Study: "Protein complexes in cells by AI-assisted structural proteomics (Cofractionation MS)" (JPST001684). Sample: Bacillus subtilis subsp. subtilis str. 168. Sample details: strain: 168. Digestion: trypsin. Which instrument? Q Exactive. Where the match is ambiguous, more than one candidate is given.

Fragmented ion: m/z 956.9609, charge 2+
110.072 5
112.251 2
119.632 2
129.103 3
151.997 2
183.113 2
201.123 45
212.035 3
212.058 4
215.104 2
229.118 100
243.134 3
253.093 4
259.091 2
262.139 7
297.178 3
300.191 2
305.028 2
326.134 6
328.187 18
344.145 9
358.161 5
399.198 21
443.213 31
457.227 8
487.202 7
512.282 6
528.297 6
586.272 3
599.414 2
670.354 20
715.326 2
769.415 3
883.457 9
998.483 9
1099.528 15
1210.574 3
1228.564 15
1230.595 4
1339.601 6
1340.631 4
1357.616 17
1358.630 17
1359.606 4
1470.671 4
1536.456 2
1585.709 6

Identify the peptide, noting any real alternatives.
VEVDIEETDNVGTLHDK (confident)

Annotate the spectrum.
* 262.139 = y2
* 399.198 = y3
* 512.282 = y4
* 670.354 = y6
* 769.415 = y7
* 883.457 = y8
* 998.483 = y9
* 1099.528 = y10
* 1228.564 = y11
* 1357.616 = y12
* 1585.709 = y14
* 229.118 = b2
* 328.187 = b3
* 443.213 = b4
* 129.103 = y1-18
* 1210.574 = y11-18
* 1339.601 = y12-18
* 201.123 = a2
* 300.191 = a3
* 215.104 = int(VD)
* 243.134 = int(IE)
* 253.093 = int(HD)
* 259.091 = int(EE)
* 326.134 = int(EVD-18)
* 344.145 = int(EVD)
* 358.161 = int(DIE)
* 457.227 = int(EVDI)
* 487.202 = int(DIEE)
* 110.072 = immonium H
* 1358.630 = y12 isotope

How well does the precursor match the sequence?
theoretical_mz=956.9604; error=+0.6 ppm.

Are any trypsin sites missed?
It has none.